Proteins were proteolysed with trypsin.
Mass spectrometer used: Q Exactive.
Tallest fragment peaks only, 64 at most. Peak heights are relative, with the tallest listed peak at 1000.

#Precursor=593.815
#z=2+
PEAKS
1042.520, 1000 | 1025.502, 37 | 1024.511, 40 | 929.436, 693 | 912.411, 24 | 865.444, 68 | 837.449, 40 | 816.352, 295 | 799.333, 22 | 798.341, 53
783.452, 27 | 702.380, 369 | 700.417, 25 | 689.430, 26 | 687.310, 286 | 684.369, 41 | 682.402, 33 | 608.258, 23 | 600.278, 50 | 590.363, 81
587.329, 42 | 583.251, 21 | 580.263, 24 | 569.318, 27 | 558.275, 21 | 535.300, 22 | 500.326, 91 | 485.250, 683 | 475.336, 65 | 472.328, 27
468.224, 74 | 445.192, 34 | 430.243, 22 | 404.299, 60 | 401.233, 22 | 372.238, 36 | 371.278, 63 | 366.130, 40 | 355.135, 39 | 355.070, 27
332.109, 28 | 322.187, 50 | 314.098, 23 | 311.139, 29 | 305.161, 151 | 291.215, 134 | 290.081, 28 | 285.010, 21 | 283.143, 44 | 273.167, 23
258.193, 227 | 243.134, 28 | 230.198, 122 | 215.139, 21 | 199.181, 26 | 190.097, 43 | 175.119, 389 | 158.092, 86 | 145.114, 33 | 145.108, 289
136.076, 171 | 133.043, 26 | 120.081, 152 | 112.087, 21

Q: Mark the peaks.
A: 112.087 is imm(R-17) | 120.081 is imm(F) | 136.076 is imm(Y) | 145.108 is intact tag | 158.092 is y1-17 | 175.119 is y1 | 215.139 is int. LE-28 | 230.198 is a1 | 243.134 is int. LE | 258.193 is b1 | 283.143 is int. YF-28 | 305.161 is y2-17 | 311.139 is int. YF | 314.098 is int. ESD-18 | 322.187 is y2 | 332.109 is int. ESD | 366.130 is int. SDY | 371.278 is b2 | 445.192 is int. LESD | 468.224 is y3-17 | 472.328 is a3 | 485.250 is y3 | 583.251 is y4-17 | 600.278 is y4 | 684.369 is b5-18 | 687.310 is y5 | 702.380 is b5 | 798.341 is y6-18 | 799.333 is y6-17 | 816.352 is y6 | 837.449 is a6 | 865.444 is b6 | 912.411 is y7-17 | 929.436 is y7

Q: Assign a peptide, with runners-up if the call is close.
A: (+144.10)-LLESDYFR (confident)

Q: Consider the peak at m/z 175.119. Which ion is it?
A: That's y1 at m/z 175.119, in other words the last residue (R), charge 1+.

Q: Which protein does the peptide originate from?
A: ERO1-like protein alpha (Ero1a, Q8R180), residues 68 to 75.

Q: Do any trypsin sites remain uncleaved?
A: No, none.